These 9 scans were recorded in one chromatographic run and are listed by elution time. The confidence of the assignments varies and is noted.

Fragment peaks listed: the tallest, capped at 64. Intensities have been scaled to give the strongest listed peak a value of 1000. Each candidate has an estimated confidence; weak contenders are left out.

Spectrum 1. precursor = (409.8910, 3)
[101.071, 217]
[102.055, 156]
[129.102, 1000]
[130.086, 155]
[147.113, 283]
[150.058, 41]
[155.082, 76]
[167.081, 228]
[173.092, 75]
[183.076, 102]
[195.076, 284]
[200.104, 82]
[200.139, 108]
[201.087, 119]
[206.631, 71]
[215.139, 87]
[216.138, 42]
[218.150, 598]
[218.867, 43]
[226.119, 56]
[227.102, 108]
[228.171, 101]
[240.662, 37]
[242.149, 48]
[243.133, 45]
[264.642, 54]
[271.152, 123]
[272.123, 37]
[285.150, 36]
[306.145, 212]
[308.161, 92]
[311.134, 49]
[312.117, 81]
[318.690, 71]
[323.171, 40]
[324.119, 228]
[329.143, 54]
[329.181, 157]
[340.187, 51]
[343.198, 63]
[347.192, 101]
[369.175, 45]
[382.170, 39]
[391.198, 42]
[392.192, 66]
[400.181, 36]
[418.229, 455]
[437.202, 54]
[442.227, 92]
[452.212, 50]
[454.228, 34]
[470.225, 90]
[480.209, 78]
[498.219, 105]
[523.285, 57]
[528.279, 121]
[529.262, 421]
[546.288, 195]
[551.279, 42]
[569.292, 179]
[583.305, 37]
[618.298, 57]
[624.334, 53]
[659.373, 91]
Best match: VKS[Formyl]PELQAEAK
Probability: 0.60
Competing matches: [Formyl]-VKSPELQAEAK (prob. 0.30)
These differ only in where the modification sits.
Labelled peaks for the first candidate:
[101.071, 217] <imm. Q>
[102.055, 156] <imm. E>
[129.102, 1000] <y1-18>
[130.086, 155] <y1-17>
[147.113, 283] <y1>
[150.058, 41] <n/a>
[155.082, 76] <n/a>
[167.081, 228] <n/a>
[173.092, 75] <n/a>
[183.076, 102] <n/a>
[195.076, 284] <n/a>
[200.104, 82] <n/a>
[200.139, 108] <y2-18>
[201.087, 119] <n/a>
[206.631, 71] <n/a>
[215.139, 87] <n/a>
[216.138, 42] <n/a>
[218.150, 598] <y2>
[218.867, 43] <n/a>
[226.119, 56] <n/a>
[227.102, 108] <n/a>
[228.171, 101] <b2>
[240.662, 37] <n/a>
[242.149, 48] <n/a>
[243.133, 45] <n/a>
[264.642, 54] <y5-18(2+)>
[271.152, 123] <n/a>
[272.123, 37] <int. AEA>
[285.150, 36] <b5(2+)>
[306.145, 212] <n/a>
[308.161, 92] <n/a>
[311.134, 49] <int. QAE-18>
[312.117, 81] <n/a>
[318.690, 71] <n/a>
[323.171, 40] <n/a>
[324.119, 228] <n/a>
[329.143, 54] <int. QAE>
[329.181, 157] <y3-18>
[340.187, 51] <int. PEL>
[343.198, 63] <b3>
[347.192, 101] <y3>
[369.175, 45] <n/a>
[382.170, 39] <n/a>
[391.198, 42] <n/a>
[392.192, 66] <n/a>
[400.181, 36] <int. QAEA>
[418.229, 455] <y4>
[437.202, 54] <n/a>
[442.227, 92] <int. ELQA>
[452.212, 50] <n/a>
[454.228, 34] <n/a>
[470.225, 90] <int. KS[Formyl]PE>
[480.209, 78] <n/a>
[498.219, 105] <n/a>
[523.285, 57] <n/a>
[528.279, 121] <y5-18>
[529.262, 421] <y5-17>
[546.288, 195] <y5>
[551.279, 42] <b5-18>
[569.292, 179] <b5>
[583.305, 37] <n/a>
[618.298, 57] <n/a>
[624.334, 53] <n/a>
[659.373, 91] <y6>

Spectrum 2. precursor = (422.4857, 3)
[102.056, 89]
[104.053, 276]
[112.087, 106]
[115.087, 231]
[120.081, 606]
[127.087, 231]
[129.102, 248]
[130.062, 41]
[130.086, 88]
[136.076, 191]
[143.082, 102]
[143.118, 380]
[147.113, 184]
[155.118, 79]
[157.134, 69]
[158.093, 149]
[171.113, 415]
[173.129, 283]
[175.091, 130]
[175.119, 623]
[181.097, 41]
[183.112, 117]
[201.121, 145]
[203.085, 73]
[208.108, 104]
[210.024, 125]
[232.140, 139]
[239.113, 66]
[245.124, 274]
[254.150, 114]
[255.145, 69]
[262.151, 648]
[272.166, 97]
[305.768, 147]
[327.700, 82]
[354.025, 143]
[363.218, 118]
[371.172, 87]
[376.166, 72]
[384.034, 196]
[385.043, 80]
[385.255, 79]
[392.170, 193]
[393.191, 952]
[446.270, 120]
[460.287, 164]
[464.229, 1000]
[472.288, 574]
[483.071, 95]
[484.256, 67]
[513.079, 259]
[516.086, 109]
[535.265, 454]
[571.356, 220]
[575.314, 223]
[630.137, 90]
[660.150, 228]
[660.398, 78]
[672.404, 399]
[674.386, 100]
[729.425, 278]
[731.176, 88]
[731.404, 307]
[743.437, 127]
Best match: NSEEFAAAMSR and an iron(III) ion in place of three protons (+52.911 Da), position not fixed by the fragments
Probability: 0.90
Labelled peaks:
[102.056, 89] <imm. E>
[104.053, 276] <imm. M>
[112.087, 106] <imm. R-17>
[115.087, 231] <int. AA-28>
[120.081, 606] <imm. F>
[127.087, 231] <n/a>
[129.102, 248] <n/a>
[130.062, 41] <n/a>
[130.086, 88] <n/a>
[136.076, 191] <n/a>
[143.082, 102] <int. AA>
[143.118, 380] <n/a>
[147.113, 184] <n/a>
[155.118, 79] <n/a>
[157.134, 69] <n/a>
[158.093, 149] <y1-17>
[171.113, 415] <n/a>
[173.129, 283] <n/a>
[175.091, 130] <int. AM-28>
[175.119, 623] <y1>
[181.097, 41] <n/a>
[183.112, 117] <n/a>
[201.121, 145] <n/a>
[203.085, 73] <int. AM>
[208.108, 104] <n/a>
[210.024, 125] <n/a>
[232.140, 139] <n/a>
[239.113, 66] <n/a>
[245.124, 274] <y2-17>
[254.150, 114] <n/a>
[255.145, 69] <n/a>
[262.151, 648] <y2>
[272.166, 97] <n/a>
[305.768, 147] <n/a>
[327.700, 82] <n/a>
[354.025, 143] <n/a>
[363.218, 118] <n/a>
[371.172, 87] <n/a>
[376.166, 72] <y3-17>
[384.034, 196] <b3>
[385.043, 80] <n/a>
[385.255, 79] <n/a>
[392.170, 193] <n/a>
[393.191, 952] <y3>
[446.270, 120] <n/a>
[460.287, 164] <n/a>
[464.229, 1000] <y4>
[472.288, 574] <n/a>
[483.071, 95] <n/a>
[484.256, 67] <n/a>
[513.079, 259] <b4>
[516.086, 109] <n/a>
[535.265, 454] <y5>
[571.356, 220] <n/a>
[575.314, 223] <n/a>
[630.137, 90] <n/a>
[660.150, 228] <b5>
[660.398, 78] <n/a>
[672.404, 399] <n/a>
[674.386, 100] <n/a>
[729.425, 278] <n/a>
[731.176, 88] <n/a>
[731.404, 307] <n/a>
[743.437, 127] <n/a>

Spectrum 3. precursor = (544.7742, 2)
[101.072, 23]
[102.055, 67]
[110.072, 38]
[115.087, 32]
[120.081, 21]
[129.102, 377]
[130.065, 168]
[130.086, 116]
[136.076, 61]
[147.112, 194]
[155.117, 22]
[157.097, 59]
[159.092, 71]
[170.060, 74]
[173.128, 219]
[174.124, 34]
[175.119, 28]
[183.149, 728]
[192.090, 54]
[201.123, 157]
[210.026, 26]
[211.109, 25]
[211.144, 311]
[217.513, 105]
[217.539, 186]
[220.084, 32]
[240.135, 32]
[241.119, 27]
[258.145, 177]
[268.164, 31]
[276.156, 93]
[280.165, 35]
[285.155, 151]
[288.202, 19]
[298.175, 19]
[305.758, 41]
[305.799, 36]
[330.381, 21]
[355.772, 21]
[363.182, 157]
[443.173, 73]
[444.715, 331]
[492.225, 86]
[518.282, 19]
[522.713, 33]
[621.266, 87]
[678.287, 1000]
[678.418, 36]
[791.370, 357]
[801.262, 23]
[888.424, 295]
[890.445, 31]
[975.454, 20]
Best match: LSPLGEEM[Carbamidomethyl]R
Probability: 0.65
Competing matches: LSPLGEE[Carbamidomethyl]MR (prob. 0.10); anything else (prob. 0.25)
These differ only in where the modification sits.
Labelled peaks for the first candidate:
[101.072, 23] <n/a>
[102.055, 67] <imm. E>
[110.072, 38] <n/a>
[115.087, 32] <n/a>
[120.081, 21] <n/a>
[129.102, 377] <n/a>
[130.065, 168] <n/a>
[130.086, 116] <n/a>
[136.076, 61] <n/a>
[147.112, 194] <n/a>
[155.117, 22] <n/a>
[157.097, 59] <n/a>
[159.092, 71] <n/a>
[170.060, 74] <n/a>
[173.128, 219] <a2>
[174.124, 34] <n/a>
[175.119, 28] <y1>
[183.149, 728] <int. PL-28>
[192.090, 54] <n/a>
[201.123, 157] <b2>
[210.026, 26] <n/a>
[211.109, 25] <n/a>
[211.144, 311] <int. PL>
[217.513, 105] <n/a>
[217.539, 186] <n/a>
[220.084, 32] <n/a>
[240.135, 32] <n/a>
[241.119, 27] <n/a>
[258.145, 177] <n/a>
[268.164, 31] <int. PLG>
[276.156, 93] <n/a>
[280.165, 35] <b3-18>
[285.155, 151] <n/a>
[288.202, 19] <n/a>
[298.175, 19] <b3>
[305.758, 41] <n/a>
[305.799, 36] <n/a>
[330.381, 21] <n/a>
[355.772, 21] <n/a>
[363.182, 157] <y2>
[443.173, 73] <n/a>
[444.715, 331] <y7(2+)>
[492.225, 86] <y3>
[518.282, 19] <n/a>
[522.713, 33] <n/a>
[621.266, 87] <y4>
[678.287, 1000] <y5>
[678.418, 36] <n/a>
[791.370, 357] <y6>
[801.262, 23] <n/a>
[888.424, 295] <y7>
[890.445, 31] <n/a>
[975.454, 20] <y8>

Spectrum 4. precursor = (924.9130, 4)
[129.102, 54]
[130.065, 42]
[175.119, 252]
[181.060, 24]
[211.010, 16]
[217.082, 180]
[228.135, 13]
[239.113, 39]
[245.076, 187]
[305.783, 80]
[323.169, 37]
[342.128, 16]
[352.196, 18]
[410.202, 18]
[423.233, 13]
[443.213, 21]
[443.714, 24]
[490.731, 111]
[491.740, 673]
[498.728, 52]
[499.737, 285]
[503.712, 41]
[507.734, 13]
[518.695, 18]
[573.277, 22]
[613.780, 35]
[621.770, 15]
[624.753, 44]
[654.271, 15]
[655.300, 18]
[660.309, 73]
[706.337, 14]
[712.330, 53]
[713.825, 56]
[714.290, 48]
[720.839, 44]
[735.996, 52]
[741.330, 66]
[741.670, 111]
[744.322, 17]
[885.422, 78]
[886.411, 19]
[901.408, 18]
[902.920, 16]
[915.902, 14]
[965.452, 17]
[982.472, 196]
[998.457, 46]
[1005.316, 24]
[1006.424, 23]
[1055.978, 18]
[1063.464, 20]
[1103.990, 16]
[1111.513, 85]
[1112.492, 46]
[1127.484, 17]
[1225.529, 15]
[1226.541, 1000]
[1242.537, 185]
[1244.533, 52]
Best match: SESTSGATQFMPDPKLMDHGQSHPEDIDMYSTR via the M+1 peak
Probability: 0.60
Competing matches: anything else (prob. 0.40)
Labelled peaks:
[129.102, 54] <n/a>
[130.065, 42] <n/a>
[175.119, 252] <y1>
[181.060, 24] <n/a>
[211.010, 16] <n/a>
[217.082, 180] <b2>
[228.135, 13] <n/a>
[239.113, 39] <n/a>
[245.076, 187] <n/a>
[305.783, 80] <n/a>
[323.169, 37] <n/a>
[342.128, 16] <n/a>
[352.196, 18] <n/a>
[410.202, 18] <n/a>
[423.233, 13] <n/a>
[443.213, 21] <y7(2+)>
[443.714, 24] <y7(2+) isotope>
[490.731, 111] <n/a>
[491.740, 673] <n/a>
[498.728, 52] <n/a>
[499.737, 285] <n/a>
[503.712, 41] <n/a>
[507.734, 13] <n/a>
[518.695, 18] <n/a>
[573.277, 22] <n/a>
[613.780, 35] <y10(2+)>
[621.770, 15] <n/a>
[624.753, 44] <n/a>
[654.271, 15] <n/a>
[655.300, 18] <n/a>
[660.309, 73] <n/a>
[706.337, 14] <n/a>
[712.330, 53] <n/a>
[713.825, 56] <n/a>
[714.290, 48] <n/a>
[720.839, 44] <n/a>
[735.996, 52] <n/a>
[741.330, 66] <n/a>
[741.670, 111] <n/a>
[744.322, 17] <n/a>
[885.422, 78] <y7>
[886.411, 19] <n/a>
[901.408, 18] <n/a>
[902.920, 16] <n/a>
[915.902, 14] <n/a>
[965.452, 17] <n/a>
[982.472, 196] <n/a>
[998.457, 46] <n/a>
[1005.316, 24] <n/a>
[1006.424, 23] <n/a>
[1055.978, 18] <n/a>
[1063.464, 20] <n/a>
[1103.990, 16] <n/a>
[1111.513, 85] <n/a>
[1112.492, 46] <n/a>
[1127.484, 17] <b11>
[1225.529, 15] <n/a>
[1226.541, 1000] <y10>
[1242.537, 185] <n/a>
[1244.533, 52] <n/a>

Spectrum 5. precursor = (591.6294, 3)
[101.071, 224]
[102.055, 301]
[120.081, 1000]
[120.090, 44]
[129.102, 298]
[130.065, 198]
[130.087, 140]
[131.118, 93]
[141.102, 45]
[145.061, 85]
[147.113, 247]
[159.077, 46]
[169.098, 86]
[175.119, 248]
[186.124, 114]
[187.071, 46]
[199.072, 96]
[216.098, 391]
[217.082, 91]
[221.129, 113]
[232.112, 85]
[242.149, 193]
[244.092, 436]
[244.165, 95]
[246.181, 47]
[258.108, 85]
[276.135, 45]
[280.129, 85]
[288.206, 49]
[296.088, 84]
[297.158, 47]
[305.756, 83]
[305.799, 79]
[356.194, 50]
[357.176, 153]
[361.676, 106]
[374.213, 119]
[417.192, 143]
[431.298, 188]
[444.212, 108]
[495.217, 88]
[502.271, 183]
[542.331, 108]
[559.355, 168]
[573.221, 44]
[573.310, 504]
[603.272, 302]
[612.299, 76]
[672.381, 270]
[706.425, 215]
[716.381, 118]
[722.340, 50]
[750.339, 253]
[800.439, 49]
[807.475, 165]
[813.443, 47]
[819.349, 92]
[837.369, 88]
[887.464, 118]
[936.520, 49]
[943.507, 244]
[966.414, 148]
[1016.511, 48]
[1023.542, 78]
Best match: MREWFSETFQK[Carbamidomethyl]VK
Probability: 0.90
Molecular formula: C81H121N21O22S | Intensity explained: 43% | Residues whose order the peaks leave open: M1-E3
Labelled peaks:
[101.071, 224] <imm. Q>
[102.055, 301] <imm. E>
[120.081, 1000] <imm. F>
[120.090, 44] <n/a>
[129.102, 298] <y1-18>
[130.065, 198] <n/a>
[130.087, 140] <y1-17>
[131.118, 93] <n/a>
[141.102, 45] <n/a>
[145.061, 85] <n/a>
[147.113, 247] <y1>
[159.077, 46] <n/a>
[169.098, 86] <n/a>
[175.119, 248] <n/a>
[186.124, 114] <n/a>
[187.071, 46] <n/a>
[199.072, 96] <n/a>
[216.098, 391] <n/a>
[217.082, 91] <n/a>
[221.129, 113] <n/a>
[232.112, 85] <n/a>
[242.149, 193] <n/a>
[244.092, 436] <n/a>
[244.165, 95] <n/a>
[246.181, 47] <y2>
[258.108, 85] <n/a>
[276.135, 45] <n/a>
[280.129, 85] <n/a>
[288.206, 49] <n/a>
[296.088, 84] <n/a>
[297.158, 47] <n/a>
[305.756, 83] <n/a>
[305.799, 79] <n/a>
[356.194, 50] <n/a>
[357.176, 153] <n/a>
[361.676, 106] <n/a>
[374.213, 119] <n/a>
[417.192, 143] <b3>
[431.298, 188] <y3>
[444.212, 108] <n/a>
[495.217, 88] <n/a>
[502.271, 183] <n/a>
[542.331, 108] <y4-17>
[559.355, 168] <y4>
[573.221, 44] <n/a>
[573.310, 504] <n/a>
[603.272, 302] <b4>
[612.299, 76] <n/a>
[672.381, 270] <n/a>
[706.425, 215] <y5>
[716.381, 118] <n/a>
[722.340, 50] <a5>
[750.339, 253] <b5>
[800.439, 49] <n/a>
[807.475, 165] <y6>
[813.443, 47] <n/a>
[819.349, 92] <n/a>
[837.369, 88] <b6>
[887.464, 118] <n/a>
[936.520, 49] <y7>
[943.507, 244] <n/a>
[966.414, 148] <b7>
[1016.511, 48] <n/a>
[1023.542, 78] <y8>

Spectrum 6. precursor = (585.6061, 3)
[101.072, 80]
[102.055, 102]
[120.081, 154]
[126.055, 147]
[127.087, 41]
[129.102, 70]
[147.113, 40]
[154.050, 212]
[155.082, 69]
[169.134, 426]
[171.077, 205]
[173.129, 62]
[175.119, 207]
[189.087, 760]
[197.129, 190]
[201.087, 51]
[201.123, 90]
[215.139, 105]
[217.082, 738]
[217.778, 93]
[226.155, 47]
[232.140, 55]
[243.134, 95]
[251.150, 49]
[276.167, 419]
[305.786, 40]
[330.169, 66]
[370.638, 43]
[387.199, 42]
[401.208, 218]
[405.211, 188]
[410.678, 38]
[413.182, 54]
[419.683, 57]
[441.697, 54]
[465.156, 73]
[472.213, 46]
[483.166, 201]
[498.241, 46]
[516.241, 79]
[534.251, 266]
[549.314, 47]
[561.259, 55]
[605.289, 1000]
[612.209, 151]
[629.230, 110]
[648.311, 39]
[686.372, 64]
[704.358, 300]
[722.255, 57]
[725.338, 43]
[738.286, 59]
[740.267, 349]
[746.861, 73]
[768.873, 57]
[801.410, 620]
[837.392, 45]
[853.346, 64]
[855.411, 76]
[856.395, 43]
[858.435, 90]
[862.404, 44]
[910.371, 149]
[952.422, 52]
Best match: SELEEQLTPVAEETR with an aluminium ion in place of three protons (+23.958 Da); the site is not settled
Probability: 0.90
Labelled peaks:
[101.072, 80] <imm. Q>
[102.055, 102] <imm. E>
[120.081, 154] <n/a>
[126.055, 147] <n/a>
[127.087, 41] <n/a>
[129.102, 70] <n/a>
[147.113, 40] <n/a>
[154.050, 212] <n/a>
[155.082, 69] <n/a>
[169.134, 426] <int. PV-28>
[171.077, 205] <n/a>
[173.129, 62] <n/a>
[175.119, 207] <y1>
[189.087, 760] <a2>
[197.129, 190] <int. PV>
[201.087, 51] <int. AE>
[201.123, 90] <n/a>
[215.139, 105] <int. LT>
[217.082, 738] <b2>
[217.778, 93] <n/a>
[226.155, 47] <n/a>
[232.140, 55] <n/a>
[243.134, 95] <int. EL>
[251.150, 49] <n/a>
[276.167, 419] <y2>
[305.786, 40] <n/a>
[330.169, 66] <b3>
[370.638, 43] <n/a>
[387.199, 42] <y3-18>
[401.208, 218] <y7(2+)>
[405.211, 188] <y3>
[410.678, 38] <n/a>
[413.182, 54] <n/a>
[419.683, 57] <n/a>
[441.697, 54] <n/a>
[465.156, 73] <b4-18>
[472.213, 46] <n/a>
[483.166, 201] <b4>
[498.241, 46] <n/a>
[516.241, 79] <y4-18>
[534.251, 266] <y4>
[549.314, 47] <n/a>
[561.259, 55] <n/a>
[605.289, 1000] <y5>
[612.209, 151] <b5>
[629.230, 110] <n/a>
[648.311, 39] <n/a>
[686.372, 64] <n/a>
[704.358, 300] <y6>
[722.255, 57] <b6-18>
[725.338, 43] <n/a>
[738.286, 59] <n/a>
[740.267, 349] <b6>
[746.861, 73] <n/a>
[768.873, 57] <n/a>
[801.410, 620] <y7>
[837.392, 45] <n/a>
[853.346, 64] <b7>
[855.411, 76] <n/a>
[856.395, 43] <n/a>
[858.435, 90] <n/a>
[862.404, 44] <n/a>
[910.371, 149] <n/a>
[952.422, 52] <n/a>

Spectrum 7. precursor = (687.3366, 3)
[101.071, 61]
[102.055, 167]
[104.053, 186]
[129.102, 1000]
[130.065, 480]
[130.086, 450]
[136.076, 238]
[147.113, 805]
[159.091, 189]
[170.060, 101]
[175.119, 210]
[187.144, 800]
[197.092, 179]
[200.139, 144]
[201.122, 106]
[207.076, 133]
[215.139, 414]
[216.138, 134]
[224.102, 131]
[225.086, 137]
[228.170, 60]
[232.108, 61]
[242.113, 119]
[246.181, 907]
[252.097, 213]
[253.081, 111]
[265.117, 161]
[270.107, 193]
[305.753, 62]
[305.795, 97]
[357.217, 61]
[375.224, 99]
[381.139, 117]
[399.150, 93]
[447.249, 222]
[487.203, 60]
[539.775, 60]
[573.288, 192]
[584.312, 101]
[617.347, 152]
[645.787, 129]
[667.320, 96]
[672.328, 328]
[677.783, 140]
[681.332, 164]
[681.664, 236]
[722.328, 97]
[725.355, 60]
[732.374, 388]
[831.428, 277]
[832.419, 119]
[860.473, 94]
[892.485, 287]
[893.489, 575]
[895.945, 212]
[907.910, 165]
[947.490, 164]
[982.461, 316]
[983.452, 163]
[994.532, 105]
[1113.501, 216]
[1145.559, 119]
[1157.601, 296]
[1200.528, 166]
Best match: ETASLRQ[Deamidated]EM[Oxidation]HKDLEEVK
Probability: 0.65
Competing matches: anything else (prob. 0.35)
Labelled peaks:
[101.071, 61] <n/a>
[102.055, 167] <a1>
[104.053, 186] <imm. M>
[129.102, 1000] <y1-18>
[130.065, 480] <n/a>
[130.086, 450] <y1-17>
[136.076, 238] <n/a>
[147.113, 805] <y1>
[159.091, 189] <n/a>
[170.060, 101] <n/a>
[175.119, 210] <n/a>
[187.144, 800] <n/a>
[197.092, 179] <n/a>
[200.139, 144] <n/a>
[201.122, 106] <n/a>
[207.076, 133] <n/a>
[215.139, 414] <n/a>
[216.138, 134] <n/a>
[224.102, 131] <n/a>
[225.086, 137] <n/a>
[228.170, 60] <y2-18>
[232.108, 61] <n/a>
[242.113, 119] <n/a>
[246.181, 907] <y2>
[252.097, 213] <n/a>
[253.081, 111] <n/a>
[265.117, 161] <n/a>
[270.107, 193] <n/a>
[305.753, 62] <n/a>
[305.795, 97] <n/a>
[357.217, 61] <n/a>
[375.224, 99] <y3>
[381.139, 117] <n/a>
[399.150, 93] <n/a>
[447.249, 222] <n/a>
[487.203, 60] <int. DLEE>
[539.775, 60] <n/a>
[573.288, 192] <n/a>
[584.312, 101] <n/a>
[617.347, 152] <y5>
[645.787, 129] <n/a>
[667.320, 96] <n/a>
[672.328, 328] <n/a>
[677.783, 140] <n/a>
[681.332, 164] <prec-18(3+)>
[681.664, 236] <prec-17(3+)>
[722.328, 97] <b12(2+)>
[725.355, 60] <n/a>
[732.374, 388] <y6>
[831.428, 277] <n/a>
[832.419, 119] <n/a>
[860.473, 94] <y7>
[892.485, 287] <n/a>
[893.489, 575] <n/a>
[895.945, 212] <n/a>
[907.910, 165] <b15(2+)>
[947.490, 164] <n/a>
[982.461, 316] <n/a>
[983.452, 163] <n/a>
[994.532, 105] <n/a>
[1113.501, 216] <n/a>
[1145.559, 119] <n/a>
[1157.601, 296] <n/a>
[1200.528, 166] <b10>

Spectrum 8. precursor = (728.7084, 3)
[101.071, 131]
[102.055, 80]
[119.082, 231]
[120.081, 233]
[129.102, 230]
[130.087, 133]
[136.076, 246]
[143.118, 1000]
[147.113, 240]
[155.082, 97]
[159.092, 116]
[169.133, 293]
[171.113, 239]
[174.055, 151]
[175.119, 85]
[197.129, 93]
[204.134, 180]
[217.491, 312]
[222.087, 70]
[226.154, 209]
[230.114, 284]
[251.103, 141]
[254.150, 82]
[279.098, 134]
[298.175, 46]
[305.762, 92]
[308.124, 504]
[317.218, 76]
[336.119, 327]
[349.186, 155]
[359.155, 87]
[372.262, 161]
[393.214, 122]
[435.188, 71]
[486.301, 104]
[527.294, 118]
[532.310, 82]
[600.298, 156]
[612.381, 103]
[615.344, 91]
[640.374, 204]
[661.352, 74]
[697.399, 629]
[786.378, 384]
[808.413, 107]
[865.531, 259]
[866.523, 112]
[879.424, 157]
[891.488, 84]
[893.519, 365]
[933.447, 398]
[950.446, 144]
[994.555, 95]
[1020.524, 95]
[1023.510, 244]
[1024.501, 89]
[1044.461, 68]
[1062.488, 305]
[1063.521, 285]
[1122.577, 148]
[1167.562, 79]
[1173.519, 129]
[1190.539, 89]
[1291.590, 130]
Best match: LREQLGPVTQEFWD[Dehydrated]NLEK
Probability: 0.55
Competing matches: LREQLGPVTQEFWDNLE[Dehydrated]K (prob. 0.35)
These differ only in where the modification sits.
Labelled peaks for the first candidate:
[101.071, 131] <imm. Q>
[102.055, 80] <imm. E>
[119.082, 231] <n/a>
[120.081, 233] <imm. F>
[129.102, 230] <y1-18>
[130.087, 133] <y1-17>
[136.076, 246] <n/a>
[143.118, 1000] <n/a>
[147.113, 240] <y1>
[155.082, 97] <n/a>
[159.092, 116] <imm. W>
[169.133, 293] <n/a>
[171.113, 239] <n/a>
[174.055, 151] <n/a>
[175.119, 85] <n/a>
[197.129, 93] <n/a>
[204.134, 180] <n/a>
[217.491, 312] <n/a>
[222.087, 70] <n/a>
[226.154, 209] <n/a>
[230.114, 284] <n/a>
[251.103, 141] <n/a>
[254.150, 82] <int. GPV>
[279.098, 134] <n/a>
[298.175, 46] <int. PVT>
[305.762, 92] <n/a>
[308.124, 504] <n/a>
[317.218, 76] <n/a>
[336.119, 327] <n/a>
[349.186, 155] <n/a>
[359.155, 87] <int. TQE>
[372.262, 161] <n/a>
[393.214, 122] <n/a>
[435.188, 71] <n/a>
[486.301, 104] <n/a>
[527.294, 118] <b4>
[532.310, 82] <n/a>
[600.298, 156] <y5>
[612.381, 103] <a5>
[615.344, 91] <n/a>
[640.374, 204] <b5>
[661.352, 74] <n/a>
[697.399, 629] <b6>
[786.378, 384] <y6>
[808.413, 107] <n/a>
[865.531, 259] <n/a>
[866.523, 112] <n/a>
[879.424, 157] <n/a>
[891.488, 84] <n/a>
[893.519, 365] <b8>
[933.447, 398] <y7>
[950.446, 144] <n/a>
[994.555, 95] <n/a>
[1020.524, 95] <n/a>
[1023.510, 244] <n/a>
[1024.501, 89] <n/a>
[1044.461, 68] <n/a>
[1062.488, 305] <y8>
[1063.521, 285] <n/a>
[1122.577, 148] <n/a>
[1167.562, 79] <n/a>
[1173.519, 129] <y9-17>
[1190.539, 89] <y9>
[1291.590, 130] <y10>

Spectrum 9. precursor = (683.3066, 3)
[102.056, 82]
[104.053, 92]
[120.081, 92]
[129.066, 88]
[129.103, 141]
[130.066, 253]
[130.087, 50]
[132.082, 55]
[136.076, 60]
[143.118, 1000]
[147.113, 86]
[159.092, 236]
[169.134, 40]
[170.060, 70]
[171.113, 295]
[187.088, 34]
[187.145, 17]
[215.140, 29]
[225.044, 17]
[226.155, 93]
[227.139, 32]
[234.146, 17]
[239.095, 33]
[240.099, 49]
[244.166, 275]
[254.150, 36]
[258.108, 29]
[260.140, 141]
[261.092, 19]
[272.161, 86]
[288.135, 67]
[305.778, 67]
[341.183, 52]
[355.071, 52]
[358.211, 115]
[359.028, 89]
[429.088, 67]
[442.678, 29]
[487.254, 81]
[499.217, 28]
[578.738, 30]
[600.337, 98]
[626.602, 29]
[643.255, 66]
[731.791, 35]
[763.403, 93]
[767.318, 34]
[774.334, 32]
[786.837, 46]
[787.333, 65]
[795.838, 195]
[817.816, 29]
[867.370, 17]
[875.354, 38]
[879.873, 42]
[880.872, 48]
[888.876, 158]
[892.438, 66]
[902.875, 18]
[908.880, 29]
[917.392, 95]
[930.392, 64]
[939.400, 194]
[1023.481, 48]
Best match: GITWGEETLMEYLENPK and a potassium ion in place of a proton (+37.956 Da), position not fixed by the fragments
Probability: 0.90
Labelled peaks:
[102.056, 82] <imm. E>
[104.053, 92] <imm. M>
[120.081, 92] <n/a>
[129.066, 88] <n/a>
[129.103, 141] <y1-18>
[130.066, 253] <n/a>
[130.087, 50] <y1-17>
[132.082, 55] <n/a>
[136.076, 60] <imm. Y>
[143.118, 1000] <a2>
[147.113, 86] <y1>
[159.092, 236] <imm. W>
[169.134, 40] <n/a>
[170.060, 70] <n/a>
[171.113, 295] <b2>
[187.088, 34] <n/a>
[187.145, 17] <int. IT-28>
[215.140, 29] <int. IT>
[225.044, 17] <n/a>
[226.155, 93] <y2-18>
[227.139, 32] <y2-17>
[234.146, 17] <n/a>
[239.095, 33] <n/a>
[240.099, 49] <n/a>
[244.166, 275] <y2>
[254.150, 36] <b3-18>
[258.108, 29] <n/a>
[260.140, 141] <int. TW-28>
[261.092, 19] <int. ME>
[272.161, 86] <b3>
[288.135, 67] <int. TW>
[305.778, 67] <n/a>
[341.183, 52] <y3-17>
[355.071, 52] <n/a>
[358.211, 115] <y3>
[359.028, 89] <n/a>
[429.088, 67] <n/a>
[442.678, 29] <n/a>
[487.254, 81] <y4>
[499.217, 28] <n/a>
[578.738, 30] <n/a>
[600.337, 98] <y5>
[626.602, 29] <y15(3+)>
[643.255, 66] <n/a>
[731.791, 35] <n/a>
[763.403, 93] <y6>
[767.318, 34] <y12(2+)>
[774.334, 32] <n/a>
[786.837, 46] <y13-18(2+)>
[787.333, 65] <y13-17(2+)>
[795.838, 195] <y13(2+)>
[817.816, 29] <n/a>
[867.370, 17] <n/a>
[875.354, 38] <n/a>
[879.873, 42] <y14-18(2+)>
[880.872, 48] <n/a>
[888.876, 158] <y14(2+)>
[892.438, 66] <y7>
[902.875, 18] <n/a>
[908.880, 29] <n/a>
[917.392, 95] <n/a>
[930.392, 64] <y15-18(2+)>
[939.400, 194] <y15(2+)>
[1023.481, 48] <y8>

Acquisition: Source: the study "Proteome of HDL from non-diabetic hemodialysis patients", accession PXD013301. organism=Homo sapiens. Experimental condition: material: HDL from plasma; clinical group: healthy control (potential kidney donor). Peptides were produced with trypsin as the protease. Instrument of acquisition: Q Exactive.